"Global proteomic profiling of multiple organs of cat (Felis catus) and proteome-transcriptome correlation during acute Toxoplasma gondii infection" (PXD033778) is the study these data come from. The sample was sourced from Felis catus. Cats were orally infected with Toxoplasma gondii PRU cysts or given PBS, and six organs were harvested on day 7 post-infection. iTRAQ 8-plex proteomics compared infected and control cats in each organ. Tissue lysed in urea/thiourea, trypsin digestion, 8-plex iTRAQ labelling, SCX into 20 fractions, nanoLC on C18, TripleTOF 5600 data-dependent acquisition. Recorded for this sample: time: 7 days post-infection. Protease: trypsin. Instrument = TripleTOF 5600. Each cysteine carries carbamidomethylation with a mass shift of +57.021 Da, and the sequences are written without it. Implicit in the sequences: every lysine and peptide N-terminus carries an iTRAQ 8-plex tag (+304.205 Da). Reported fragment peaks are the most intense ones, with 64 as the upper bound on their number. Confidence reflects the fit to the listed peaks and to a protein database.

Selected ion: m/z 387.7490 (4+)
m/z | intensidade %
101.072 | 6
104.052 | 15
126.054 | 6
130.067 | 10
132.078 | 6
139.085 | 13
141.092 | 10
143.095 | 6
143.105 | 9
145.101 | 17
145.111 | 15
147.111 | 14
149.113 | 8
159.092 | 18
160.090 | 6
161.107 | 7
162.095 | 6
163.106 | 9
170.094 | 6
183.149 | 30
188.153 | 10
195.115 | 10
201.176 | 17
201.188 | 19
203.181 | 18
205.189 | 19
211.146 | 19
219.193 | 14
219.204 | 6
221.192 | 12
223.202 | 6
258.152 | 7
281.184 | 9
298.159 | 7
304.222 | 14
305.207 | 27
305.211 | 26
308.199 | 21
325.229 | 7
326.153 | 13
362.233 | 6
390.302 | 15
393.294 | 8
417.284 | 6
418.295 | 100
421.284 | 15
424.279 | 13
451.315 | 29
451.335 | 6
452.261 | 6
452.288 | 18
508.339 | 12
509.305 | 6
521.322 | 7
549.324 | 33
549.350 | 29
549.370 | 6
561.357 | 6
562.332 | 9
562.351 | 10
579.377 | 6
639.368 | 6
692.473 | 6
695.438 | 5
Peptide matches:
1. LMPPLIQK (leaning, 80%)
2. IPRGQLQK (doubtful, 15%)
The evidence is split between these peptides.
Observed mass: 1546.967 Da
Ion assignments for the leading candidate:
ion	m/z
immonium Q	101.072
immonium M	104.052
cleaved tag	305.211
int. PPL	308.199
int. MPP	326.153
a1	390.302
b1	418.295
int. PPLI	421.284
y1	451.315
int. PLIQ	452.288
y2-NH3	562.351
y2	579.377
y3	692.473